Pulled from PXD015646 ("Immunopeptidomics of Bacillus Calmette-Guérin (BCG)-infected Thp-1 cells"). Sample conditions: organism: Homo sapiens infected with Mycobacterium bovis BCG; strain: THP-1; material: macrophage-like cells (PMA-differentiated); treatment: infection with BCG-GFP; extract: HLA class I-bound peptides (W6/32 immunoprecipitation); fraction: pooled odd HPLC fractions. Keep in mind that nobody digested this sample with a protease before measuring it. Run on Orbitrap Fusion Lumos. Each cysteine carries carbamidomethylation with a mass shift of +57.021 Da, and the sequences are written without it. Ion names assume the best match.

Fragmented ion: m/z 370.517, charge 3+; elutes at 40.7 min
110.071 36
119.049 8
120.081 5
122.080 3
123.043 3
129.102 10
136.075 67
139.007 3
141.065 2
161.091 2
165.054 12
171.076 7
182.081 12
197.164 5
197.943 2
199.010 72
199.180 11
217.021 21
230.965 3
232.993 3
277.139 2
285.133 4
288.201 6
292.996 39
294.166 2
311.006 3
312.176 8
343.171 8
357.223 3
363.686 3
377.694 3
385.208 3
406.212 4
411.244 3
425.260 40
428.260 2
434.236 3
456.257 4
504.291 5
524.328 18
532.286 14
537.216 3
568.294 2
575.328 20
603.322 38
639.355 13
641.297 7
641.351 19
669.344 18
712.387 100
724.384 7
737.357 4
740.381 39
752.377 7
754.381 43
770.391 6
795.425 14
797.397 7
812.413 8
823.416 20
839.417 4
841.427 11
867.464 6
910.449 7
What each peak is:
* 712.387 = a6
* 136.075 = immonium Y
* 740.381 = b6
* 603.322 = b5
* 110.071 = immonium H
* 823.416 = b7-H2O
* 575.328 = a5
* 532.286 = internal-DRLF
* 182.081 = y1
* 841.427 = b7
* 343.171 = b3
* 910.449 = b8-H2O
* 120.081 = immonium F
* 456.257 = b4
* 428.260 = a4
Call: ADRLFHTSY, high, 99%
Formula: C50H72N14O15 | Explained intensity: 44% | Backbone bonds with an ion: 6 of 8 | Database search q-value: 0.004 | Observed mass: 1108.529 Da | Order not fixed by the main ion series: A1-R3
Looks chimeric with: KLIDDVHRL, 3+, precursor 370.22. Ions: y2 288.201, y3 425.260, y4 524.328, y5 639.355, y6 754.381, y7 867.464